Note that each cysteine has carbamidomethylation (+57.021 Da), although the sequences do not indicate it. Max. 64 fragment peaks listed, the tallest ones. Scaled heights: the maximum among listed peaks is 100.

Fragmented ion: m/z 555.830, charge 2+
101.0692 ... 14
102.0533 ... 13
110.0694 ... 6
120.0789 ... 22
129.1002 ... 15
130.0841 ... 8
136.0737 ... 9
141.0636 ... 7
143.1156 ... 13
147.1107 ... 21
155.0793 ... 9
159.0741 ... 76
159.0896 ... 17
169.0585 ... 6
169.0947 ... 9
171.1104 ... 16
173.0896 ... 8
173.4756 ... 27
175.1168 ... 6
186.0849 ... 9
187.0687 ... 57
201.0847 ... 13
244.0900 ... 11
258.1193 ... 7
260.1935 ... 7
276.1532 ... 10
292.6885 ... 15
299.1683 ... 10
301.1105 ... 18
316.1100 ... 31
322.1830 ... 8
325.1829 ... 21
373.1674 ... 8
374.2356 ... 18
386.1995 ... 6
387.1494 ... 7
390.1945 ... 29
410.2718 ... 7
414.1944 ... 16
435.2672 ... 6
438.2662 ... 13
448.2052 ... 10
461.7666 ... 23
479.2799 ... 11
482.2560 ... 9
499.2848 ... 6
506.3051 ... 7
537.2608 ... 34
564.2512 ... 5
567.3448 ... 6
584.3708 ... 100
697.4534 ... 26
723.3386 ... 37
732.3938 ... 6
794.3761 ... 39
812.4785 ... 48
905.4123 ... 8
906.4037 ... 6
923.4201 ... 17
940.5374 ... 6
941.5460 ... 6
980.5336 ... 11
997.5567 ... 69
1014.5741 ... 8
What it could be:
1. IGQDLPINIK (prob. 99%)
Modified residues: none
Monoisotopic mass: 1109.6445 Da
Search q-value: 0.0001
Residues whose order the peaks leave open: P6-I7
Annotated peaks: imm. Q 101.0692, y1-H2O 129.1002, y1-NH3 130.0841, a2 143.1156, y1 147.1107, b2 171.1104, y2 260.1935, y5++ 292.6885, b3 299.1683, internal GQD 301.1105, internal PIN 325.1829, y3 374.2356, a4 386.1995, b4 414.1944, internal LPIN 438.2662, y8-H2O++ 461.7666, y9++ 499.2848, y5-NH3 567.3448, y5 584.3708, y6 697.4534, y7 812.4785, y8 940.5374, y8 M+1 941.5460, y9-NH3 980.5336, y9 997.5567

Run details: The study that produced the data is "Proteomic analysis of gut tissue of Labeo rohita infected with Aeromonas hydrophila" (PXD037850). Origin (species): Labeo rohita. Sample conditions: material: intestine tissue; treatment: vehicle (PBS injection); time: 48 hours post infection. Peptides were produced with trypsin as the protease. Fragmentation: HCD; instrument: Orbitrap Fusion.